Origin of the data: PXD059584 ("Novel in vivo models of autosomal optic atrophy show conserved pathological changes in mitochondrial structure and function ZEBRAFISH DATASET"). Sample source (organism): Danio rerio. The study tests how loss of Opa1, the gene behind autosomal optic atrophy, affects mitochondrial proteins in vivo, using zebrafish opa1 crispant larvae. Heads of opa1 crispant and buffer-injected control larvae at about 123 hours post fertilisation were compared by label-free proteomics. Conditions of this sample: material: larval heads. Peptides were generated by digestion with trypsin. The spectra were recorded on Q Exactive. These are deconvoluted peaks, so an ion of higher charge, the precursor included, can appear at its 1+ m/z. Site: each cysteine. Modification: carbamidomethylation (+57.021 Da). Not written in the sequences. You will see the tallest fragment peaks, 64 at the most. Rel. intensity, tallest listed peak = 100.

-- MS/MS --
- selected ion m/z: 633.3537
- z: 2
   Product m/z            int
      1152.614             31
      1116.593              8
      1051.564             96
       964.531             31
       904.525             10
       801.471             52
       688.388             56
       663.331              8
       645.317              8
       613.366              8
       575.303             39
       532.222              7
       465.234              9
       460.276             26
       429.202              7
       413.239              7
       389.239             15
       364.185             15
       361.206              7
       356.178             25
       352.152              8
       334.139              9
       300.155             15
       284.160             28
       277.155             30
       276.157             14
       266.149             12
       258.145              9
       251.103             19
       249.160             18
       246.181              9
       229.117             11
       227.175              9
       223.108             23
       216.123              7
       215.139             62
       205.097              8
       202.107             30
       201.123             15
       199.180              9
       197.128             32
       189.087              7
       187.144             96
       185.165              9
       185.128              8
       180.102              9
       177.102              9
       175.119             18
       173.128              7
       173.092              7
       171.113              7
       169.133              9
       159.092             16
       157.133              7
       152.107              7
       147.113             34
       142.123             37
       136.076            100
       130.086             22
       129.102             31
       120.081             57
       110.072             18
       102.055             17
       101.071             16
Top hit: ITSYLIDALEK
Probability correct: 0.99
Lower-ranked matches: -
PTMs: none; Calculated monoisotopic mass: 1264.6915 Da; Error: +1.1 ppm; Share of listed intensity explained: 73%; Bond coverage: 10 of 10; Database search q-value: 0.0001; Species: Danio rerio; Measured neutral mass: 1264.693 Da; Stretches of unproven order: none
Explained peaks: 102.06 is imm E, 129.10 is y1-18, 130.09 is y1-17, 136.08 is imm Y, 147.11 is y1, 157.13 is int(AL-28), 185.13 is int(AL), 187.14 is a2, 189.09 is int(TS), 197.13 is b2-18, 199.18 is int(LI-28), 201.12 is int(ID-28), 215.14 is b2, 223.11 is int(SY-28), 227.18 is int(LI), 229.12 is int(ID), 249.16 is int(YL-28), 251.10 is int(SY), 258.15 is y2-18, 276.16 is y2, 277.16 is int(YL), 284.16 is b3-18, 300.16 is int(IDA), 334.14 is int(TSY-18), 352.15 is int(TSY), 364.19 is int(SYL), 389.24 is y3, 413.24 is int(LIDA), 460.28 is y4, 465.23 is b4, 575.30 is y5, 688.39 is y6, 801.47 is y7, 964.53 is y8, 1051.56 is y9, 1152.61 is y10